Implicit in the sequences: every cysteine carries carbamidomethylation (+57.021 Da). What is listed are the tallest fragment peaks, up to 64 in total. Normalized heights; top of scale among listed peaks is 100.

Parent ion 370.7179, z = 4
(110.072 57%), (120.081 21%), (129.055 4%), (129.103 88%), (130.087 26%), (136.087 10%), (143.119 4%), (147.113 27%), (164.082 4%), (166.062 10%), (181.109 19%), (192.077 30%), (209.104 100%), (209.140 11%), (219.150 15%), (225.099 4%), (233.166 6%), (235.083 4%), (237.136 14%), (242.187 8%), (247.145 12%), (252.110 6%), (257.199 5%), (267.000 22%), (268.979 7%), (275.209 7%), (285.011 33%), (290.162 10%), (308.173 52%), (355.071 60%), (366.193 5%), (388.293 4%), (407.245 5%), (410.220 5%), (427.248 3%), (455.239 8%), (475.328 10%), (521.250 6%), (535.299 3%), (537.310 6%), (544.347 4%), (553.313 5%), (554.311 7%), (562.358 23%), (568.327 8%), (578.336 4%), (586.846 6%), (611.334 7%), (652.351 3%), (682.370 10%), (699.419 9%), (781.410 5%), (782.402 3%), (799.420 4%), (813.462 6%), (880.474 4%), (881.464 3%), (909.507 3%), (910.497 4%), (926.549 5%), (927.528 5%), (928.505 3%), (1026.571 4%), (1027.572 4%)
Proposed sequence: VAHVFLNHSSLKK (near certain, 99%)
Modified residues: none
Precursor mass error: +4.5 ppm
Share of listed intensity explained: 45%
Observed mass: 1478.842 Da
Fragment annotation: 147.11 [y1], 275.21 [y2], 388.29 [y3], 475.33 [y4], 562.36 [y5], 699.42 [y6], 813.46 [y7], 926.55 [y8], 537.31 [y9++], 586.85 [y10++], 308.17 [b3], 407.25 [b4], 554.31 [b5], 129.10 [y1-H2O], 130.09 [y1-NH3], 257.20 [y2-H2O], 544.35 [y5-H2O], 578.34 [y10-NH3++], 290.16 [b3-H2O], 143.12 [a2], 455.24 [AHVF internal], 110.07 [imm. H], 120.08 [imm. F]

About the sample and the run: Species: Homo sapiens. Digestion was done with trypsin. How were the ions fragmented? By HCD.